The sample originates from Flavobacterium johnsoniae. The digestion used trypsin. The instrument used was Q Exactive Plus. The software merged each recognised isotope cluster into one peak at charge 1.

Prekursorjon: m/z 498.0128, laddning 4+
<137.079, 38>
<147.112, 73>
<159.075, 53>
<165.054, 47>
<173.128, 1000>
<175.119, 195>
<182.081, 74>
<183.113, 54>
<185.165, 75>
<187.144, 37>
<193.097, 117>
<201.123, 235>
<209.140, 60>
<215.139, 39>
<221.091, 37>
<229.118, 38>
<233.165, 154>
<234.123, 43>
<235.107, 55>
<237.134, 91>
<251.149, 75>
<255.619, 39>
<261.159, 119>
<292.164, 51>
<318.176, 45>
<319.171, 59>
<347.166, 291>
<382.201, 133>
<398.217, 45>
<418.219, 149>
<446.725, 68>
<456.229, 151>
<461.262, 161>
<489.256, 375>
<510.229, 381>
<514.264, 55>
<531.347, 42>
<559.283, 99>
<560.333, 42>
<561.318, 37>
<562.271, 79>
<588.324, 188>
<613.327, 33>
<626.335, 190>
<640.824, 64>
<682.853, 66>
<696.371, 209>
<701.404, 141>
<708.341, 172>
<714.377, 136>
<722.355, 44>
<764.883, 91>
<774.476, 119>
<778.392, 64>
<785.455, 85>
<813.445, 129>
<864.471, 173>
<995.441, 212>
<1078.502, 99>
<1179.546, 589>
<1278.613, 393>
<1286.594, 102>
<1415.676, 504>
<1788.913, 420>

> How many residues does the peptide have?
It contains 18 residues.

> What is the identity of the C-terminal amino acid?
R = arginine.

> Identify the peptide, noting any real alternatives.
SILFLHVTGEEHGLHGSR
Conf.: 99%
Runners-up: none found

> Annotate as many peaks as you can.
175.119,y1
319.171,y3
456.229,y4
626.335,y6
382.201,y7(2+)
446.725,y8(2+)
1078.502,y10
1179.546,y11
1278.613,y12
1415.676,y13
708.341,y13(2+)
764.883,y14(2+)
559.283,y15(3+)
1788.913,y16
201.123,b2
183.113,b2-H2O
173.128,a2
159.075,int(TG)
209.140,int(HV-CO)
233.165,int(LF-CO)
237.134,int(HV)
251.149,int(LH)
261.159,int(LF)
398.217,int(FLH)

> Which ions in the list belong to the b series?
b2.

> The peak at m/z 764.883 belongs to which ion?
m/z 764.883 is labelled y14(2+), which refers to the last 14 residues (LHVTGEEHGLHGSR), charge 2+.

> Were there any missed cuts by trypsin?
None present.